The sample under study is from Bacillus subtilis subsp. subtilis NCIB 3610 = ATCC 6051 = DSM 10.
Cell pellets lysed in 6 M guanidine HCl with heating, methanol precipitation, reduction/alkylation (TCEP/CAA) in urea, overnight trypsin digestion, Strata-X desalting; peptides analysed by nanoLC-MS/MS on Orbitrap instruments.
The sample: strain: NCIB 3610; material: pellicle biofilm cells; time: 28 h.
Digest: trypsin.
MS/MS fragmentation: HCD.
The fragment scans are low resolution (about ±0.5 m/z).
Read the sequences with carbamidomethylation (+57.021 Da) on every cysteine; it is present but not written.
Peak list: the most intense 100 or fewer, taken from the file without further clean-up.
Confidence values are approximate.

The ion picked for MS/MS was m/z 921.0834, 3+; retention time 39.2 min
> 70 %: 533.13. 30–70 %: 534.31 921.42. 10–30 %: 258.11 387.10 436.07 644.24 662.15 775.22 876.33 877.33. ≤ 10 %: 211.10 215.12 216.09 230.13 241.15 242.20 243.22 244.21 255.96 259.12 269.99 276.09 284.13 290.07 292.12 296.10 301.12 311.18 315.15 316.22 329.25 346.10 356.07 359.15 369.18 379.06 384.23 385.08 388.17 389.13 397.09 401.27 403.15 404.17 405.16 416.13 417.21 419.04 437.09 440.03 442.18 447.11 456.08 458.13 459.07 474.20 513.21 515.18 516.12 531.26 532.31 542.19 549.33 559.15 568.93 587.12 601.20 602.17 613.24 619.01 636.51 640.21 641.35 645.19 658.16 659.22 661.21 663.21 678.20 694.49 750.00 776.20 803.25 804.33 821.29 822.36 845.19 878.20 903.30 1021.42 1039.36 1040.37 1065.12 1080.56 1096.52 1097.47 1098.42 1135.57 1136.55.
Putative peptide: ALGSEEAYKWESAGADGYTIEPCEK
Chance of being right: 99%
Lower-ranked matches: -
Mods: only the fixed ones | Molecular formula: C120H177N29O44S | Monoisotopic mass: 2760.2225 Da | Explained intensity: 49% | Bonds covered: 12 of 24 | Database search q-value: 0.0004 | Protein match: Chaperone protein HtpG (htpG, P46208) | Position in protein: 138-162 | Neutral mass: 2760.228 Da | Residues the ladder does not order: A1-E5, K9-D16, E24-K25
Interpreted peaks: 533.13 y4; 534.31 y4 isotope; 876.33 y7; 662.15 y5; 644.24 y5-H2O; 258.11 y2-H2O or y4-H2O++; 775.22 y6; 877.33 y7 isotope; 436.07 y3; 663.21 y5 isotope; 1096.52 y9; 776.20 y6 isotope; 1097.47 y9 isotope; 515.18 y4-H2O; 276.09 y2; 803.25 b8-H2O; 821.29 b8; 1021.42 y8-H2O; 658.16 b7; 1039.36 y8; 587.12 b6; 804.33 b8-H2O isotope; 458.13 b5; 640.21 b7-H2O